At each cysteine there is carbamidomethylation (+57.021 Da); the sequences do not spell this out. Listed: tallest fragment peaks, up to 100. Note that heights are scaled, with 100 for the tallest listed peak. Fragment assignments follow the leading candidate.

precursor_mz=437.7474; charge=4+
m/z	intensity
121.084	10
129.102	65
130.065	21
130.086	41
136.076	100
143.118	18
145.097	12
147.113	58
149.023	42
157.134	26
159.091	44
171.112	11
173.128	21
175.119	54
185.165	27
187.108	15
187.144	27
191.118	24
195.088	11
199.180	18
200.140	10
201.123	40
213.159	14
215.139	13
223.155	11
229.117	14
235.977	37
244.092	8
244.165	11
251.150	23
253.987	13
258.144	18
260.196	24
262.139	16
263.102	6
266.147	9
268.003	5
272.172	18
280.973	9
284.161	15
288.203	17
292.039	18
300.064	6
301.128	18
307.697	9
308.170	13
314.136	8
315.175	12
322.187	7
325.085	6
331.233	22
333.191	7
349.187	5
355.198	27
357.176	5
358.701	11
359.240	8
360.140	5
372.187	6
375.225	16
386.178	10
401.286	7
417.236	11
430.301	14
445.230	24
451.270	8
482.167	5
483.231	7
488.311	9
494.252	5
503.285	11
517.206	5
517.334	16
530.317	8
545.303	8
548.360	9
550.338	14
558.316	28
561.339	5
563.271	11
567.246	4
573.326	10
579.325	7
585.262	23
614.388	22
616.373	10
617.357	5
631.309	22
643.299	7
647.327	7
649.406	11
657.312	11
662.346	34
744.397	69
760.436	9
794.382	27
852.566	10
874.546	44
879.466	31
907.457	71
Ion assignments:
147.113,y1+ +K
260.196,y2+ +I
331.233,y3+ +A
430.301,y4+ +V
517.334,y5+ +S
614.388,y6+ +P
307.697,y6++
251.150,b2+ +LH
308.170,b3+ +G
445.230,b4+ +H
558.316,b5+ +I
744.397,b6+ +W
907.457,b7+ +Y
129.102,y1-H2O+
130.086,y1-NH3+
223.155,a2+
417.236,a4+
530.317,a5+
879.466,a7+
258.144,int SVA
266.147,int PSV-H2O
284.161,int PSV
355.198,int PSVA
494.252,int GHIW
136.076,imm Y
159.091,imm W
Sequence: LHGHIWYVQPSVAIK
Certainty: 99%
Modified residues: none
Molecular formula: C84H126N22O19
Theoretical neutral mass: 1746.9570 Da
Precursor error: +2.0 ppm
Intensity explained: 42%
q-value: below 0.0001
Protein: ADP-ribosylation factor 6 (A0A5K4FBK7)
Species: Schistosoma mansoni
Order taken from the database: L1-H2, V8-Q9

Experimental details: Organism of origin: Schistosoma mansoni. Sample conditions: material: male head; time: adult, 45 days after mouse infection; sex: male. Proteolysis: trypsin.